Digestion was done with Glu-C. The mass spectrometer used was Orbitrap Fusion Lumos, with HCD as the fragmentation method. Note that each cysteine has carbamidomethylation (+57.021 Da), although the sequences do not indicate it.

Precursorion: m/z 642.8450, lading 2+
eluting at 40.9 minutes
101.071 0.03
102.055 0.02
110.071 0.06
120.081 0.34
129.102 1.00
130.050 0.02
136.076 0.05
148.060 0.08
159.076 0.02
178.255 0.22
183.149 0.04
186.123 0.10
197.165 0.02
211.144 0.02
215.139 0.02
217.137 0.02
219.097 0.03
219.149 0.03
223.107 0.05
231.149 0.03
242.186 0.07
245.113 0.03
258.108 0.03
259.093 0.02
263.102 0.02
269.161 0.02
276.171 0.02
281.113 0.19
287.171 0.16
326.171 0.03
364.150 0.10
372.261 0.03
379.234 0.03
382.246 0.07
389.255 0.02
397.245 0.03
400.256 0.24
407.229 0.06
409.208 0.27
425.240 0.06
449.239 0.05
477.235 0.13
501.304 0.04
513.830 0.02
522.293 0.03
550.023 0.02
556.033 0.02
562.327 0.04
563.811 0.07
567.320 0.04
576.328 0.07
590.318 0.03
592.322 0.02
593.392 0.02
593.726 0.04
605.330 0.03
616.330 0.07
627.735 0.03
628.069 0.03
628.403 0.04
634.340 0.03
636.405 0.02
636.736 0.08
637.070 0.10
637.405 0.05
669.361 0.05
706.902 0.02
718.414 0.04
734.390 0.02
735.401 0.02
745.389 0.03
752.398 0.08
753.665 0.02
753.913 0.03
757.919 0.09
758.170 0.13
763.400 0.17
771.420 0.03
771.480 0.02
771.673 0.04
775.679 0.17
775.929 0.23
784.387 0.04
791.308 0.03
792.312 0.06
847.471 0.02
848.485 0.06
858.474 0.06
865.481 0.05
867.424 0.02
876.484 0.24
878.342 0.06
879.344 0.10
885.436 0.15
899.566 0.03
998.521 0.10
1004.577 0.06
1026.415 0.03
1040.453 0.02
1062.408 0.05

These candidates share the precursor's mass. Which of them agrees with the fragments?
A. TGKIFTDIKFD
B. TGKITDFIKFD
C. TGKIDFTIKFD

B: TGKITDFIKFD. Totals of matched b and y ions: 14 for A, 18 for B and 14 for C.

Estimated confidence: 99%
What each peak is: 281.113 = y2; 409.208 = y3; 522.293 = y4; 669.361 = y5; 784.387 = y6; 885.436 = y7; 998.521 = y8; 563.811 = y9++; 592.322 = y10++; 159.076 = b2; 287.171 = b3; 400.256 = b4; 501.304 = b5; 616.330 = b6; 763.400 = b7; 876.484 = b8; 1004.577 = b9; 576.328 = b10++; 263.102 = y2-H2O; 867.424 = y7-H2O; 269.161 = b3-H2O; 382.246 = b4-H2O; 745.389 = b7-H2O; 858.474 = b8-H2O; 567.320 = b10-H2O++; 372.261 = a4; 735.401 = a7; 848.485 = a8; 364.150 = TDF internal; 389.255 = FIK internal; 477.235 = ITDF internal; 120.081 = imm F